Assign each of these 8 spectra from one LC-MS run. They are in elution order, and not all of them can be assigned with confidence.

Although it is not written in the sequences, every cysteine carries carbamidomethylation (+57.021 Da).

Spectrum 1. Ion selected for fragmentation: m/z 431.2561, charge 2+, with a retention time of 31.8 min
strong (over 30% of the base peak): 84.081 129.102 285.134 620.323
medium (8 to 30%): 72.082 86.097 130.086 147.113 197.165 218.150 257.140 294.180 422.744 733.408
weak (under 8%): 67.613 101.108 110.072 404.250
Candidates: {"KITDSVAK": 0.99}
Intensity explained: 81%
Assigned peaks: 72.082 (imm V), 84.081 (imm K-NH3), 86.097 (imm L/I), 101.108 (a1), 129.102 (y1-H2O), 130.086 (y1-NH3), 147.113 (y1), 218.150 (y2), 404.250 (y4), 422.744 (precursor-NH3(2+)), 620.323 (y6), 733.408 (y7)

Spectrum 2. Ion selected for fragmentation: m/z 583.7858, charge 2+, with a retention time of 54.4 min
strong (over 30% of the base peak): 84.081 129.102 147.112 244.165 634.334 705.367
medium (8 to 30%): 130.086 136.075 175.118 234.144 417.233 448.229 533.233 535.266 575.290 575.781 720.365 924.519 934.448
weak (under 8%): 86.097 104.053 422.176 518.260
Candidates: {"MSDKAVLSCR": 0.99}
Intensity explained: 36%
Assigned peaks: 84.081 (imm K-NH3), 86.097 (imm L/I), 104.053 (imm M), 175.118 (y1), 417.233 (y7(2+)), 422.176 (y3), 518.260 (y9(2+)), 533.233 (b5), 535.266 (y4), 634.334 (y5), 705.367 (y6)

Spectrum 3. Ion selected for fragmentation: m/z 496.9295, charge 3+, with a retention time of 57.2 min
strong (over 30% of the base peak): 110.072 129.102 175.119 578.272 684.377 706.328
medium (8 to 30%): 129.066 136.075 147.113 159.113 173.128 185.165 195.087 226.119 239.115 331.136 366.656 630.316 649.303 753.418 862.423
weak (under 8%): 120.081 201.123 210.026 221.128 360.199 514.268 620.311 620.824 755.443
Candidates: {"QRQTIGVGAGQMSR": 0.99}
Intensity explained: 46%
Assigned peaks: 129.066 (internal GA), 175.119 (y1), 514.268 (b4), 578.272 (y5), 649.303 (y6), 684.377 (b6), 706.328 (y7), 862.423 (y9)

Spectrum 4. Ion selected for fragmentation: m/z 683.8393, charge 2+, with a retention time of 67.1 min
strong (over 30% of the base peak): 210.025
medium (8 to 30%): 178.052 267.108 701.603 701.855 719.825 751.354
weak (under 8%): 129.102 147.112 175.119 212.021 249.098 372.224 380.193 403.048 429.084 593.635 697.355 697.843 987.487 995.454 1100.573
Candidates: {"EHLNEVIENNR": 0.90}
Intensity explained: 14%
Assigned peaks: 175.119 (y1), 249.098 (b2-H2O), 267.108 (b2), 380.193 (b3), 987.487 (y8), 1100.573 (y9)

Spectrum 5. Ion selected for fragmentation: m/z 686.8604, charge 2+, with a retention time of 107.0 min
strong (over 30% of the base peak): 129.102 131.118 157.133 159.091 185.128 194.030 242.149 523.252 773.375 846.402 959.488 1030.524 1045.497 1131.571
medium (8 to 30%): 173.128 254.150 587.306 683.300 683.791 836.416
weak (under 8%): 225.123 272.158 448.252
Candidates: {"LQTAICVFHQR": 0.99}
Intensity explained: 39%
Assigned peaks: 225.123 (b2-NH3), 242.149 (b2), 587.306 (y4), 846.402 (y6), 959.488 (y7), 1030.524 (y8), 1131.571 (y9)

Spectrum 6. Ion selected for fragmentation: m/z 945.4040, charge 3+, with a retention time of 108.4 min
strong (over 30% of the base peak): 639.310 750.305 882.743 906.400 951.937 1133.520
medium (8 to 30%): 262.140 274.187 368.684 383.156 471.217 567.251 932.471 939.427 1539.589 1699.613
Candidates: {"QAEAAPAPVAEVCSDSDNDGVCDNVDK isolated at M+1": 0.90}
Intensity explained: 45%
Assigned peaks: 262.140 (y2), 383.156 (b4-NH3), 471.217 (b5), 639.310 (b7), 750.305 (y6), 906.400 (y8), 1539.589 (y14), 1699.613 (y15)

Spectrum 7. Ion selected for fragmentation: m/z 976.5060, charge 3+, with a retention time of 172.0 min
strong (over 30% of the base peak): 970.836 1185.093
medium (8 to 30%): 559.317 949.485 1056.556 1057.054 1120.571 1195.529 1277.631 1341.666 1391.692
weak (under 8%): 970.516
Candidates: {"RSVLEAENSAEREALLETLQEGQQVK": 0.60}
Assigned peaks: 559.317 (y5), 949.485 (b17(2+)), 970.516 (precursor-H2O(3+)), 970.836 (precursor-NH3(3+)), 1056.556 (b19(2+)), 1057.054 (b19(2+) isotope), 1120.571 (b20(2+)), 1185.093 (b21(2+)), 1277.631 (b23(2+)), 1341.666 (b24(2+))

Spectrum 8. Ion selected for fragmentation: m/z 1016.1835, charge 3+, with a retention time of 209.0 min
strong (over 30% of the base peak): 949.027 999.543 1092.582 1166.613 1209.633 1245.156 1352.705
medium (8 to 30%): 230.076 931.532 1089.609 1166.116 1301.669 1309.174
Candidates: {"GGDLSQASFWTGLRPATPDGTPIVGATAFR": 0.90}
Intensity explained: 100%
Assigned peaks: 230.076 (b3), 931.532 (y9), 949.027 (y19(2+)), 999.543 (y20(2+)), 1089.609 (y11), 1092.582 (y21(2+)), 1166.116 (y22(2+)), 1166.613 (y22(2+) isotope), 1209.633 (y23(2+)), 1245.156 (y24(2+)), 1301.669 (y13), 1309.174 (y25(2+)), 1352.705 (y26(2+))

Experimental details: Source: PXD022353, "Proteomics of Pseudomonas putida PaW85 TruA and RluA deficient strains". Sample source (organism): Pseudomonas putida KT2440. Cells grown in M9 glucose + casamino acids to mid-log (OD580 ~1.0); whole-cell proteome trypsin digested; label-free LC-MS/MS on Agilent 1200 nanoLC with LTQ Orbitrap XL; MaxQuant/Perseus quantification. The sample: strain: PaW85 (KT2440 isogenic); material: whole cells; genotype: truA deletion; medium: M9 glucose + casamino acids; time: mid-log phase. Proteins were digested with trypsin. Measured on LTQ Orbitrap XL.